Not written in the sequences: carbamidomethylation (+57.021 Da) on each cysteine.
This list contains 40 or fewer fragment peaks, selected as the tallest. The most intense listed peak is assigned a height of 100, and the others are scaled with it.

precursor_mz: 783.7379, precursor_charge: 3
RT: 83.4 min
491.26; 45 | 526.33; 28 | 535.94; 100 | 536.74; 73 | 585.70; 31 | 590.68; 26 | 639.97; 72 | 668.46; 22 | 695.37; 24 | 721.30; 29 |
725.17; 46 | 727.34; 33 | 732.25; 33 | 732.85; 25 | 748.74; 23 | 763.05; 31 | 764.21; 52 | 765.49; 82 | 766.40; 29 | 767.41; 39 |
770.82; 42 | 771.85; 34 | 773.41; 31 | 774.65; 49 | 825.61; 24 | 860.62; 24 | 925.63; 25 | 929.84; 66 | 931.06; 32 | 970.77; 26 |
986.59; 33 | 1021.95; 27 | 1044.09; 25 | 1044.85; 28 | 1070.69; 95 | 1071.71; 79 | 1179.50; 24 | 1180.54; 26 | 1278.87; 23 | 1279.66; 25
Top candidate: N[+0.9840]FYGGN[+0.9840]GIVGAQVPLGAGIALACK
Confidence: 0.80
Lower-ranked matches: NFYGGN[+0.9840]GIVGAQ[+0.9840]VPLGAGIALACK, probability 0.10
The site of the modification is ambiguous.
Organism: Mus musculus
Interpreted peaks, taking the likeliest candidate: 491.26 = y4 | 732.25 = y7 | 860.62 = y9 | 1070.69 = y11 | 535.94 = y11++ | 585.70 = y12++ | 763.05 = y16++ | 1044.09 = y22++ | 1180.54 = b12 | 590.68 = b12++ | 1279.66 = b13 | 929.84 = b20++ | 986.59 = b21++ | 1021.95 = b22++ | 695.37 = b7-NH3 | 1071.71 = y11 13C

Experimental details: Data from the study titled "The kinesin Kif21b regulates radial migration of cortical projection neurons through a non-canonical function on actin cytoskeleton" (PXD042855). Organism: Mus musculus. Conditions of this sample: material: brain cortex; time: embryonic day 18. Digested with trypsin. Fragmentation: CID; instrument: Orbitrap Exploris 480. Fragment m/z values are accurate only to about 0.5.